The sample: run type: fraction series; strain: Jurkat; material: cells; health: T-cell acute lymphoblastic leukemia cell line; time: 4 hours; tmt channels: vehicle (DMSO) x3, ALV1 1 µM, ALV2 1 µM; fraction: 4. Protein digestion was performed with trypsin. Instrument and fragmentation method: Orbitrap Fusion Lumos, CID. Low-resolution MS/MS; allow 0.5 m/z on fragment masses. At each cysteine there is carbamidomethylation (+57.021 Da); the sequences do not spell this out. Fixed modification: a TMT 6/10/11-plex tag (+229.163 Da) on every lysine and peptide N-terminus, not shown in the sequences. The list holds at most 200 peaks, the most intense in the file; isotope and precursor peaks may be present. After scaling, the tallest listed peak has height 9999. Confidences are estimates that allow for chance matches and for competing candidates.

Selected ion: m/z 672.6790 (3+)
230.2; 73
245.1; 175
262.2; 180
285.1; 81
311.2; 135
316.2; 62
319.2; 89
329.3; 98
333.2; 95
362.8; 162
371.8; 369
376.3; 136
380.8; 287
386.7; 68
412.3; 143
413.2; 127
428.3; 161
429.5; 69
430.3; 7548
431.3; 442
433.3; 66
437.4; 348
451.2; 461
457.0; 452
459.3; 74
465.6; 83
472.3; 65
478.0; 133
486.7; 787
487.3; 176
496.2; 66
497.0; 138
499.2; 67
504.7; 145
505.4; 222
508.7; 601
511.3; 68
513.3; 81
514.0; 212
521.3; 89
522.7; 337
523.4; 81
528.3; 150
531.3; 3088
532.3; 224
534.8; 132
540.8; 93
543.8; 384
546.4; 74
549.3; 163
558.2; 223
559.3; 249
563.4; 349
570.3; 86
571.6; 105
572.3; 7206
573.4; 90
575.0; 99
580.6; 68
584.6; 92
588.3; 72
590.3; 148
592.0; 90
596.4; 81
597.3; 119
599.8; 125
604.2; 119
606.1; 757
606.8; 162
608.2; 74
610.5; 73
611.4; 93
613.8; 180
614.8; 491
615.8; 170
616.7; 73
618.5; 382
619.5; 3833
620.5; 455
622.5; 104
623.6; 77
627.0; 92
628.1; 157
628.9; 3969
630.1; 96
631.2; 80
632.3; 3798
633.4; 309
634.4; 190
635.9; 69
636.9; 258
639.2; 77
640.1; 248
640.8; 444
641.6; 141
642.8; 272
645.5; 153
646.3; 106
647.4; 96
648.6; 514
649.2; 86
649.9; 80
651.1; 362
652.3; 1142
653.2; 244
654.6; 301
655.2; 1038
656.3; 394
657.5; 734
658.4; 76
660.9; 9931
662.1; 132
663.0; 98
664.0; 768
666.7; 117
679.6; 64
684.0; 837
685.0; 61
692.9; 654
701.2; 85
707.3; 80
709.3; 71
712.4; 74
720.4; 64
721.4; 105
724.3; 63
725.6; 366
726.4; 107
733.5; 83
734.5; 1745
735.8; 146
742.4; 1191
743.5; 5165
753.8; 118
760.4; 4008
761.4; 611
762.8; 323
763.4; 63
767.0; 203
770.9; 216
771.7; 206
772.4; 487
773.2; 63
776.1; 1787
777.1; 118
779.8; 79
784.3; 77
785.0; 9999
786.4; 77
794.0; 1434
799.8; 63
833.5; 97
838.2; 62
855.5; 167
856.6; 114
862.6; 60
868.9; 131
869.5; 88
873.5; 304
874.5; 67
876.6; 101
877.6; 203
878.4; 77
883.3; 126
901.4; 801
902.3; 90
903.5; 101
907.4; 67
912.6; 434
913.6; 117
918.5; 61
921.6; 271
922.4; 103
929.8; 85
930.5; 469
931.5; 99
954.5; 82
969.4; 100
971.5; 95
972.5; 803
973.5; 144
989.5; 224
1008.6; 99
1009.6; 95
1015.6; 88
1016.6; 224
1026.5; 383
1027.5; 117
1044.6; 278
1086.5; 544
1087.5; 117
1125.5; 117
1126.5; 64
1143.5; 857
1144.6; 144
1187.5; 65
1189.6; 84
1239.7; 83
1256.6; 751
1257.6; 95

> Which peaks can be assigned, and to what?
430.3,y4
431.3,y4 isotope
437.4,y8²⁺
522.7,y10²⁺
531.3,y5
532.3,y5 isotope
543.8,b8²⁺
558.2,y11²⁺
572.3,b9²⁺
628.9,b10²⁺
632.3,y6
633.4,y6 isotope
657.5,b4
658.4,b4 isotope
684.0,b11-H2O²⁺
692.9,b11²⁺
734.5,b12-H2O²⁺
742.4,y7-H2O
743.5,b12²⁺
760.4,y7
761.4,y7 isotope
772.4,b5
773.2,b5 isotope
785.0,b13-H2O²⁺
794.0,b13²⁺
873.5,y8
874.5,y8 isotope
901.4,b6
902.3,b6 isotope
921.6,b16²⁺
930.5,y9
931.5,y9 isotope
972.5,b7
973.5,b7 isotope
1044.6,y10
1086.5,b8
1087.5,b8 isotope
1143.5,b9
1144.6,b9 isotope
1256.6,b10
1257.6,b10 isotope

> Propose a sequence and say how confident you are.
VQAEDEANGLQTTPASR, probability 99%

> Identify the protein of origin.
CAP-Gly domain-containing linker protein 1 (CLIP1, P30622), residues 128 to 144.